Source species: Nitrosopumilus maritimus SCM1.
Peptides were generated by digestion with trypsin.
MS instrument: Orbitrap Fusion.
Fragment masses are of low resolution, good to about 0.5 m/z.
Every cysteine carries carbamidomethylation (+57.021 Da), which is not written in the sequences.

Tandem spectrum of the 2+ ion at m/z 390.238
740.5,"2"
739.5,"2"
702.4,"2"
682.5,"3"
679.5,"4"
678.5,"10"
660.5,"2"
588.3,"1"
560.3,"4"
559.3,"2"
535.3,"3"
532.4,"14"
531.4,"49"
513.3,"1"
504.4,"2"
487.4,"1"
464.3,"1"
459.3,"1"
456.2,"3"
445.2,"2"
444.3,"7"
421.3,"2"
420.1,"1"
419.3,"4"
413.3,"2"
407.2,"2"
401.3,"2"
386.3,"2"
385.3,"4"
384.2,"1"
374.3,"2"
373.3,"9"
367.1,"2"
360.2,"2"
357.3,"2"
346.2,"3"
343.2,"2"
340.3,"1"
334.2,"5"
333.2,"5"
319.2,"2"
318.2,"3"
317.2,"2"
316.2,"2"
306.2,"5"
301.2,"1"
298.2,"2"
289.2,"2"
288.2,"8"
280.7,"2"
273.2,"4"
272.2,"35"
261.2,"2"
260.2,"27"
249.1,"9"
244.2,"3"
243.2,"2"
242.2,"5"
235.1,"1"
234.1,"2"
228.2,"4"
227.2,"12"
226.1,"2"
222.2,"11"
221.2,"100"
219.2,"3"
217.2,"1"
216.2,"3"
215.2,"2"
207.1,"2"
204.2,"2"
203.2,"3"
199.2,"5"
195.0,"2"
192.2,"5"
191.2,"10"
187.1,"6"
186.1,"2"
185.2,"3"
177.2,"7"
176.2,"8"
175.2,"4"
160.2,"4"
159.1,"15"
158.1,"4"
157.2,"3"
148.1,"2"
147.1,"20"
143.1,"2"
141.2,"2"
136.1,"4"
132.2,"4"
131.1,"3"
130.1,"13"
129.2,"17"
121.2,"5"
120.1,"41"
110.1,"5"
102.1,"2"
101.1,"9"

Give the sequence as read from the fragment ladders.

The precursor appears at m/z 390.238 with charge 2+; its neutral mass is 778.461 Da.

Start at 19.018 (water plus a proton) and follow the y series from the C-terminus:
y1 147.1: +128.1 = K/Q
y2 260.2: +113.1 = L/I
y3 373.3: +113.1 = L/I
y4 444.3: +71.0 = A
y5 531.4: +87.1 = S
y6 678.5: +147.1 = F
MH+ - last y ion: 101.0 = T

The spectrum matches TFSALLK, whose calculated mass is 778.459 Da. The ladders do not distinguish L from I or K from Q.

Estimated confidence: 0.99
Ions assigned:
120.1  imm F
129.2  y(1)-H2O
147.1  y(1)
221.2  a(2)
242.2  y(2)-H2O
249.1  b(2)
260.2  y(2)
318.2  b(3)-H2O
373.3  y(3)
374.3  y(3) M+1
444.3  y(4)
445.2  y(4) M+1
531.4  y(5)
532.4  y(5) M+1
660.5  y(6)-H2O
678.5  y(6)
679.5  y(6) M+1